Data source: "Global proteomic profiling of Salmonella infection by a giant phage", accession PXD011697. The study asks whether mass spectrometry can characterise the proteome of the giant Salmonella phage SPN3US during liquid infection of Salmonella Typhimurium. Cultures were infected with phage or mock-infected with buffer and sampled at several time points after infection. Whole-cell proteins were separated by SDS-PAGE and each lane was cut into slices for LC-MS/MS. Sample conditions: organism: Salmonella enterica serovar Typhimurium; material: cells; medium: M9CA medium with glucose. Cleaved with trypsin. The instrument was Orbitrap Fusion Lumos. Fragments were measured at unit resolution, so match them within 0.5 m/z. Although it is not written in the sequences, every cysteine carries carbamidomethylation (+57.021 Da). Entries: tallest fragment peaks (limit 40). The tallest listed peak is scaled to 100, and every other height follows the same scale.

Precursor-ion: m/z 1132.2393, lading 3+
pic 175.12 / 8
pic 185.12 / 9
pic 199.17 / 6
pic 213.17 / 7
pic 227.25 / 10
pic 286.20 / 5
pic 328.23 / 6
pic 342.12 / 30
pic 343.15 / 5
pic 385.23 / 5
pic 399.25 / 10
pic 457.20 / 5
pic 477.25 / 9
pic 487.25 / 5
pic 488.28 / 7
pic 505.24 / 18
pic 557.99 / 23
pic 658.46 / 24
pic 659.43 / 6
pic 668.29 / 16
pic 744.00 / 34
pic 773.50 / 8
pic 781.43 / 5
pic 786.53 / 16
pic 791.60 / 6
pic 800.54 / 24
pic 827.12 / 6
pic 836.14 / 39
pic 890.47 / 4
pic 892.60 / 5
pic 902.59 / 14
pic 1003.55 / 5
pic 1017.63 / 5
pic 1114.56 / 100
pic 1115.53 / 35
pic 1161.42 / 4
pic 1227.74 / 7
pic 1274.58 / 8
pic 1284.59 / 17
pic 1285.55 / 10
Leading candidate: (+26.02)-EADYYLNEHLPDIAIVDLGLPDEDGLSLIR, probability 60%; alternatively (+26.02)-EADYYLNEHIPDIAIVDLGLPDEDGLSLIR, probability 30%
Leucine and isoleucine cannot be told apart here.
Neutral mass: 3393.696 Da
Annotated peaks, assuming the first:
175.12  y(1)
488.28  y(4)
658.46  y(6)
773.50  y(7)
902.59  y(8)
1017.63  y(9)
1114.56  y(10)
557.99  y(10)^2
1227.74  y(11)
1284.59  y(12)
227.25  b(2)
342.12  b(3)
505.24  b(4)
668.29  b(5)
781.43  b(6)
1161.42  b(9)
1274.58  b(10)
744.00  b(12)^2
800.54  b(13)^2
836.14  b(14)^2
892.60  b(15)^2
1003.55  y(19)-H2O^2
487.25  b(4)-H2O
199.17  a(2)
477.25  a(4)
659.43  y(6) 13C
1115.53  y(10) 13C
1285.55  y(12) 13C